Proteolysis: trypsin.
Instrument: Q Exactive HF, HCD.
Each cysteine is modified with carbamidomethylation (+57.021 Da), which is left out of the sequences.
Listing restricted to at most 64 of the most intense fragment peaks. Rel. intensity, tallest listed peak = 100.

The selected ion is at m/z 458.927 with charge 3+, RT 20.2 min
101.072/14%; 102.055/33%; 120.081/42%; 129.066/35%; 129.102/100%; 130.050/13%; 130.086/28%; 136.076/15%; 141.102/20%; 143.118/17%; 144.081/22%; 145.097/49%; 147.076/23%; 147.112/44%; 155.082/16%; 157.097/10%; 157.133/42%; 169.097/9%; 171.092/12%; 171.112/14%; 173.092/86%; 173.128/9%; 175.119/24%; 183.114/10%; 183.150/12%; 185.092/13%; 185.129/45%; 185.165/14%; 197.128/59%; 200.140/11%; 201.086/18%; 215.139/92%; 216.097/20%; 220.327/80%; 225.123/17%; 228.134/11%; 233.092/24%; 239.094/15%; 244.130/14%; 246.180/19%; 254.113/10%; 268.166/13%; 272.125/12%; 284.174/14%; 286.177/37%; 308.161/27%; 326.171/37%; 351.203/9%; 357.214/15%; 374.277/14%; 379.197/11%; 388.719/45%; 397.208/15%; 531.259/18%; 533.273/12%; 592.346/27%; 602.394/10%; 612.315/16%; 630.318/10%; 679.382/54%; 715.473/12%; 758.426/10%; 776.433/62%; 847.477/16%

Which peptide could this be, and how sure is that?
EITALAPSSMKVK, 0.99

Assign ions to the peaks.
[(102.06, "a1"), (129.10, "y1-H2O"), (130.09, "y1-NH3"), (147.11, "y1"), (215.14, "a2"), (225.12, "b2-H2O"), (246.18, "y2"), (254.11, "int. PSS-H2O"), (268.17, "int. ITA-H2O"), (272.13, "int. PSS"), (286.18, "int. ITA"), (326.17, "b3-H2O"), (357.21, "int. TALA"), (374.28, "y3"), (388.72, "y7(2+)"), (397.21, "b4-H2O"), (531.26, "int. PSSMK"), (592.35, "y5"), (679.38, "y6"), (758.43, "y7-H2O"), (776.43, "y7"), (847.48, "y8")]

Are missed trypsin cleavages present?
Uncut after K11; total 1.

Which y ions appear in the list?
y1, y2, y3, y5, y6, y7 and y8.

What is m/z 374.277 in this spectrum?
The peak at m/z 374.277 is y3: the last 3 residues (KVK), charge 1+.

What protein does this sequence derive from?
Actin (ACT1, P60010), residues 316 to 328.